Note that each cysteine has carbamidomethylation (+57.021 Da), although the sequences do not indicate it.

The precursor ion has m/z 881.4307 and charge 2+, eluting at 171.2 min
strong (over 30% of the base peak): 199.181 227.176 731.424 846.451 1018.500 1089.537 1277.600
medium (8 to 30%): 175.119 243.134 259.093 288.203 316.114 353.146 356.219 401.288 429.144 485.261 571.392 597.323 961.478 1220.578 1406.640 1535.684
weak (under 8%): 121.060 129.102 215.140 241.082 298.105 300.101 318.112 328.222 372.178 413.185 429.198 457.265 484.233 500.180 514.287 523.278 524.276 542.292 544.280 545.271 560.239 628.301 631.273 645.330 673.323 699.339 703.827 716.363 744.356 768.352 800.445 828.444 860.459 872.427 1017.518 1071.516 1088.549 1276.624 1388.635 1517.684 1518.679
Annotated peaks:
  175.119 y1
  288.203 y2
  401.288 y3
  571.392 y5
  731.424 y6
  846.451 y7
  961.478 y8
  1018.500 y9
  1089.537 y10
  545.271 y10++
  1220.578 y11
  1277.600 y12
  1406.640 y13
  703.827 y13++
  1535.684 y14
  768.352 y14++
  227.176 b2
  356.219 b3
  485.261 b4
  673.323 b6
  744.356 b7
  1388.635 y13-H2O
  1517.684 y14-H2O
  524.276 b5-H2O
  199.181 a2
  328.222 a3
  457.265 a4
  645.330 a6
  716.363 a7
  872.427 prec-H2O++
  215.140 LE-CO internal
  241.082 EE-H2O internal
  243.134 LE internal
  259.093 EE internal
  298.105 EEG-H2O internal
  300.101 EGM-H2O internal
  316.114 EEG internal
  318.112 EGM internal
  372.178 LEE internal
  429.198 LEEG internal
  1518.679 y14-H2O isotope
Ranked matches:
1. LLEEGMAGDN[+0.9840]CGLLLR (very strong)
Modifications: deamidation on N10
Molecular formula: C73H124N20O26S2
Monoisotopic mass: 1760.8437 Da
Error: +1.8 ppm
Cleavages seen: 13 of 15
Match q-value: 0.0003

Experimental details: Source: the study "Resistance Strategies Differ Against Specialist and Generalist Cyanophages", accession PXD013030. The sample: organism: Synechococcus; treatment: cyanophage infection. enzyme=trypsin. MS instrument: Q Exactive | fragmentation: HCD.